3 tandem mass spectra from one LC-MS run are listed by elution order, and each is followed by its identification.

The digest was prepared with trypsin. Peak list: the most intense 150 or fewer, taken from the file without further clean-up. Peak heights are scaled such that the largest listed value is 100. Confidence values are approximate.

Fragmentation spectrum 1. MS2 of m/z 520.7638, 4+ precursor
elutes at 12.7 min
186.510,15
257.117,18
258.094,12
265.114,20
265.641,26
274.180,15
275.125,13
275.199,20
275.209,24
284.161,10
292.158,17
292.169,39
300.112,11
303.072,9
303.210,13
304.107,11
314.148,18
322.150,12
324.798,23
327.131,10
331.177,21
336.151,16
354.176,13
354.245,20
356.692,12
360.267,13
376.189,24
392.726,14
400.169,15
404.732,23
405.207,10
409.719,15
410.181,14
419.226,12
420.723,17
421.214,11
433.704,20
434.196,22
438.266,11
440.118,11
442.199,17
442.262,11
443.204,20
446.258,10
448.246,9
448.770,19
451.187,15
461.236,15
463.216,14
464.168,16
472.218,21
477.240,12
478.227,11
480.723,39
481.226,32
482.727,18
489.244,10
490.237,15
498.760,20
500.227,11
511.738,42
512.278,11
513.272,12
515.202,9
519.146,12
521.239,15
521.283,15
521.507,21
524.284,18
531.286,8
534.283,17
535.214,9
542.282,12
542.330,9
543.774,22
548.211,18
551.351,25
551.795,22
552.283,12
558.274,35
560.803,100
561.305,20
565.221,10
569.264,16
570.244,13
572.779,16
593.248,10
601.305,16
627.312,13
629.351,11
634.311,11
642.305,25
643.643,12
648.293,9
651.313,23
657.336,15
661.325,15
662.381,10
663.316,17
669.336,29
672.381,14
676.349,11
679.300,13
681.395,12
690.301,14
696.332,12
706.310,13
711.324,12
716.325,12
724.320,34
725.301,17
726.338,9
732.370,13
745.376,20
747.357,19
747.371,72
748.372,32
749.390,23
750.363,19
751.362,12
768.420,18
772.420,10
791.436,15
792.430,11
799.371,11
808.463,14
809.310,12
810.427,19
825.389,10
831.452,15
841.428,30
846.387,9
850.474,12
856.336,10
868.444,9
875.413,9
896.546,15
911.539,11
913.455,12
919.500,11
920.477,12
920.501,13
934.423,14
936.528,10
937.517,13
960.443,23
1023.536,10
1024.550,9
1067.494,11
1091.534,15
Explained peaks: 275.21 y(2) +KK; 438.27 y(3) +Y; 551.35 y(4) +L; 808.46 y(6) +QE; 404.73 y(6)(2+); 936.53 y(7) +Q; 1023.54 y(8) +S; 512.28 y(8)(2+); 560.80 y(9)(2+) +P; 558.27 b(5); 657.34 b(6) +V; 960.44 b(9) +STD; 480.72 b(9)(2+); 572.78 b(11)(2+) +PS; 662.38 y(5)-H2O; 791.44 y(6)-NH3; 919.50 y(7)-NH3; 551.80 y(9)-H2O(2+); 552.28 y(9)-NH3(2+); 913.46 y(16)-H2O(2+); 629.35 a(6); 481.23 b(9)(2+) 13C; 561.31 y(9)(2+) 13C; 920.50 y(7)-NH3 13C
Best hit: VHHPSVSTDPSQQELYKK - 0.90

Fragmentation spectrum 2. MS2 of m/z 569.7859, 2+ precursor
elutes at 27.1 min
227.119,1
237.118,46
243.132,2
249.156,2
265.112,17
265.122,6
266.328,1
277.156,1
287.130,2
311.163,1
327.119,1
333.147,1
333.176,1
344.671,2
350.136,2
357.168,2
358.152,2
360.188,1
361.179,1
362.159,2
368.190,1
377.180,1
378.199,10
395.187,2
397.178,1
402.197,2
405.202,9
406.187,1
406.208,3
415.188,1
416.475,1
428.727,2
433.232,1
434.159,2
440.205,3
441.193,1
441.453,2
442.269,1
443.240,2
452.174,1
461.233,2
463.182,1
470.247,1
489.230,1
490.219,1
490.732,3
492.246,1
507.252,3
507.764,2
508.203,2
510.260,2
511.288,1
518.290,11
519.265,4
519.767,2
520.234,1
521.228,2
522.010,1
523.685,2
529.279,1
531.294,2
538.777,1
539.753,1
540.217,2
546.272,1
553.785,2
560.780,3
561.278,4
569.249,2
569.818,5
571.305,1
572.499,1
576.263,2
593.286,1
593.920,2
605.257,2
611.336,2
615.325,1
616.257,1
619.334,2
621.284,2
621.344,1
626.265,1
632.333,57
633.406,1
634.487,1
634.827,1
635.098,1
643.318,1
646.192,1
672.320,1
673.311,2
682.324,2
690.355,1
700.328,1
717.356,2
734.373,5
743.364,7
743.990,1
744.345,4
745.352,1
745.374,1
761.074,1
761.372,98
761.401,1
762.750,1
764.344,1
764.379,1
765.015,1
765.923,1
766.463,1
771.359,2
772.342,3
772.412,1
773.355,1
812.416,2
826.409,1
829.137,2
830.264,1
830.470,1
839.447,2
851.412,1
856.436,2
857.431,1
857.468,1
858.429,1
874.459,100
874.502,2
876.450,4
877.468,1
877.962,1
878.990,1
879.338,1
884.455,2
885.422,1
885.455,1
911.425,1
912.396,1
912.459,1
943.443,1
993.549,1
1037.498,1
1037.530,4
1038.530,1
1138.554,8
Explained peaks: 405.20 y(3) +TER; 518.29 y(4) +L; 632.33 y(5) +N; 761.37 y(6) +E; 874.46 y(7) +I; 1037.53 y(8) +Y; 519.27 y(8)(2+); 265.12 b(2) +TY; 378.20 b(3) +I; 507.25 b(4) +E; 621.28 b(5) +N; 734.37 b(6) +L; 287.13 y(2)-NH3; 743.36 y(6)-H2O; 744.35 y(6)-NH3; 856.44 y(7)-H2O; 428.73 y(7)-H2O(2+); 510.26 y(8)-H2O(2+); 360.19 b(3)-H2O; 489.23 b(4)-H2O; 717.36 b(6)-NH3; 237.12 a(2); 593.29 a(5); 560.78 prec-H2O(2+); 561.28 prec-NH3(2+); 243.13 IE internal; 520.23 YIEN internal; 406.21 y(3) 13C; 519.77 y(8)(2+) 13C; 745.35 y(6)-NH3 13C; 1038.53 y(8) 13C
Best hit: TYIENLTER - 0.99

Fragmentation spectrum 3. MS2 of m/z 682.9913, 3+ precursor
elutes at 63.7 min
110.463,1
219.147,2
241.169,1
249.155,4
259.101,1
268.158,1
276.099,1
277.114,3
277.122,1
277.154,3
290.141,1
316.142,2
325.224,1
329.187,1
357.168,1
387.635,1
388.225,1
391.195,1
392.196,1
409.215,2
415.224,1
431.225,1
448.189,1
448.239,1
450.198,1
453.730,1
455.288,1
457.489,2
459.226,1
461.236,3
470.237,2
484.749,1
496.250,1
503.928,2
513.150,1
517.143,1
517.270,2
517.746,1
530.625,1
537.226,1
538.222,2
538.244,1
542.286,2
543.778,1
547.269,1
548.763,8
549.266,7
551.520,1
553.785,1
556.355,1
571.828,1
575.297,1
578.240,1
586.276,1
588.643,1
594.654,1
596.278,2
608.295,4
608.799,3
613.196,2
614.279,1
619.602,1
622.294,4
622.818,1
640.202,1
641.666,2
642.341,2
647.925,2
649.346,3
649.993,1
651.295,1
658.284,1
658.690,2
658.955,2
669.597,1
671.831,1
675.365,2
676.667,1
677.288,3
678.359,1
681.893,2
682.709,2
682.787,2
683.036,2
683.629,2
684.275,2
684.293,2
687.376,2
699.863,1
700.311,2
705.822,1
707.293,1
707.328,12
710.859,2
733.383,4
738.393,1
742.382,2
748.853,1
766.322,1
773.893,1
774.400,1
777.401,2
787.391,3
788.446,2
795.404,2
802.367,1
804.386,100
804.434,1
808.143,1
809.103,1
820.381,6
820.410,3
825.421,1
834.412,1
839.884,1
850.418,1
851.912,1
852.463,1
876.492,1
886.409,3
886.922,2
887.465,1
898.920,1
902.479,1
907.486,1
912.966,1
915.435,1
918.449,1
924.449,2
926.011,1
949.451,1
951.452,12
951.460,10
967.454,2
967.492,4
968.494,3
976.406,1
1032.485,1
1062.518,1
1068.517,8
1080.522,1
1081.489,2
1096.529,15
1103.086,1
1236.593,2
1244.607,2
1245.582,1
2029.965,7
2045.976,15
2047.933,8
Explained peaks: 450.20 y(4); 537.23 y(5) +S; 707.33 y(7) +GL; 804.39 y(8) +P; 951.46 y(9) +F; 1080.52 y(10) +E; 614.28 y(11)(2+) +F; 277.15 b(2) +YL; 391.20 b(3) +N; 733.38 b(6) +KVD; 820.41 b(7) +S; 967.49 b(8) +F; 1096.53 b(9) +E; 548.76 b(9)(2+); 622.29 b(10)(2+) +F; 820.38 y(15)-NH3(2+); 249.16 a(2); 276.10 SGM internal; 277.11 FE internal; 549.27 b(9)(2+) 13C; 968.49 b(8) 13C
Best hit: YLNKVDSFEFPGLSGMDK - 0.99